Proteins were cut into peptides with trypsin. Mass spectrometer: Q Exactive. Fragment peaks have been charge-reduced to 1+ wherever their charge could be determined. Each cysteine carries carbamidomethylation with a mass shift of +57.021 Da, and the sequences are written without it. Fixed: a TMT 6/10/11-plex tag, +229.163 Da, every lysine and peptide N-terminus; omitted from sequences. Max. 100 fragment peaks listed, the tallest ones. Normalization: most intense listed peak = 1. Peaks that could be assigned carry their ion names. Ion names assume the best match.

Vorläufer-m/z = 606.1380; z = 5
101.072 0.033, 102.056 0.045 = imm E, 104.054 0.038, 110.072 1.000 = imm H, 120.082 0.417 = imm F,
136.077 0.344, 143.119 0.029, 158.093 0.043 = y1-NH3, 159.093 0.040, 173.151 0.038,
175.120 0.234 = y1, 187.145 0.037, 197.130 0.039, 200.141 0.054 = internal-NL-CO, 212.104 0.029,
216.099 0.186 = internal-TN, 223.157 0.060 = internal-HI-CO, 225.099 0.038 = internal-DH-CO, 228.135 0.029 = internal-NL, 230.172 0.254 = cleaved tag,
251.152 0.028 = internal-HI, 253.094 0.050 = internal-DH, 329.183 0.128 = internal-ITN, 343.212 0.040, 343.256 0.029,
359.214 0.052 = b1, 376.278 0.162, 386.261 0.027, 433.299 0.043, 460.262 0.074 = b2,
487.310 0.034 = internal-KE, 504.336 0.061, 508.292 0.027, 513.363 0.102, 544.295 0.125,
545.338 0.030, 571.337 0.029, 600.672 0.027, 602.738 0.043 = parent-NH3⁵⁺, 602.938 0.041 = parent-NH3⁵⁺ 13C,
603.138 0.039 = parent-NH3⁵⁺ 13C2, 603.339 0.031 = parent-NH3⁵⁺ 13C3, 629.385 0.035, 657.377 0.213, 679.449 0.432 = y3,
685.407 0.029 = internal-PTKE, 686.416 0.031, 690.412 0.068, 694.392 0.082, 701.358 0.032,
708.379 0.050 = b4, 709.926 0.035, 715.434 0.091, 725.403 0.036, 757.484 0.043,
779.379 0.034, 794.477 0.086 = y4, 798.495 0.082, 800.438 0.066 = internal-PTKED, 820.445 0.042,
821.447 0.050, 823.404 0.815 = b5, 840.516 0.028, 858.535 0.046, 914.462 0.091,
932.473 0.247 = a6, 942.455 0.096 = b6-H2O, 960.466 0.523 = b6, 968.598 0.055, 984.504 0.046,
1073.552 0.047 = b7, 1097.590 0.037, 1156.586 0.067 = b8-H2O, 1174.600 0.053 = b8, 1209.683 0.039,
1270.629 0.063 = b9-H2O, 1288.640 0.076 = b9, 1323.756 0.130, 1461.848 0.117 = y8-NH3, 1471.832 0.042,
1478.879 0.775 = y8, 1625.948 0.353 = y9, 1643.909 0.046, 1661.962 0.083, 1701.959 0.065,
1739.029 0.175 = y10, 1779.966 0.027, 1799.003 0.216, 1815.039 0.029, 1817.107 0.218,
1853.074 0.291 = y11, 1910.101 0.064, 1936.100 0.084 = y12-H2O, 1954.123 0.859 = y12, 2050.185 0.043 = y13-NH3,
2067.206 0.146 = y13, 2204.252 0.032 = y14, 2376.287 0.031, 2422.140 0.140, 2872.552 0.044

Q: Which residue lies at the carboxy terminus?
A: Arginine, symbol R.

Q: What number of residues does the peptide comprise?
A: A total of 19 residues.

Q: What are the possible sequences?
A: ETFTDHITNLFPTKEDFKR
ID confidence: high
Lower-ranked matches: none

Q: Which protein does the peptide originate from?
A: Hypothetical membrane spanning protein (H16_A2775, Q0K817), residues 230 to 248.

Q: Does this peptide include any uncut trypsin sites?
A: No cut occurred after K14 and K18, so the count is 2.

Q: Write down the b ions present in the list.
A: b1, b2, b4, b5, b6, b7, b8 and b9.